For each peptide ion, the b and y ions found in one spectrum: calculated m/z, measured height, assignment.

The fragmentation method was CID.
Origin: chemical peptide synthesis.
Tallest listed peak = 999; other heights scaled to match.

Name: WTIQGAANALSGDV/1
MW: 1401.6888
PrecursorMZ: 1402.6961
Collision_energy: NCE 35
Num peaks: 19
490.251 10 y5
529.277 45 b4
561.288 43 y6
586.298 9 b5
657.336 44 b6
675.331 53 y7
728.373 90 b7
746.368 109 y8
817.405 26 y9
842.416 123 b8
874.427 331 y10
913.453 380 b9
1002.485 251 y11
1026.537 460 b10
1113.569 194 b11
1115.569 258 y12
1170.590 119 b12
1216.617 14 y13
1285.617 999 b13

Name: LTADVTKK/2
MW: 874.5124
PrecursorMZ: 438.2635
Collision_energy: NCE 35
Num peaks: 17
147.113 293 y1
215.139 252 b2
238.166 23 y4++
275.208 146 y2
286.176 80 b3
331.198 260 y6++
365.211 200 b7++
376.255 228 y3
381.721 641 y7++
401.203 441 b4
475.324 353 y4
500.271 180 b5
590.351 277 y5
601.319 142 b6
661.388 999 y6
729.414 146 b7
762.436 205 y7

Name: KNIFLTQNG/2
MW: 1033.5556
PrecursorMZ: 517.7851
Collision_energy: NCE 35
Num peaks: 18
190.082 91 y2
243.145 35 b2
252.152 3 b4++
308.694 2 b5++
318.141 136 y3
356.229 191 b3
359.218 14 b6++
419.188 614 y4
480.269 280 b8++
503.298 234 b4
532.273 148 y5
616.382 999 b5
679.341 197 y6
717.429 241 b6
792.425 33 y7
845.488 262 b7
906.468 10 y8
959.531 2 b8

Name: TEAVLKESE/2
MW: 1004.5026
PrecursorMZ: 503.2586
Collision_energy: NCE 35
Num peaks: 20
148.060 30 y1
231.098 475 b2
235.092 67 y2
302.135 256 b3
303.161 34 y5++
364.135 27 y3
386.216 3 b7++
388.213 15 y7++
401.203 318 b4
429.732 26 b8++
452.735 14 y8++
492.230 235 y4
514.287 76 b5
605.314 636 y5
642.382 26 b6
704.383 274 y6
771.425 104 b7
775.420 999 y7
858.457 141 b8
904.462 6 y8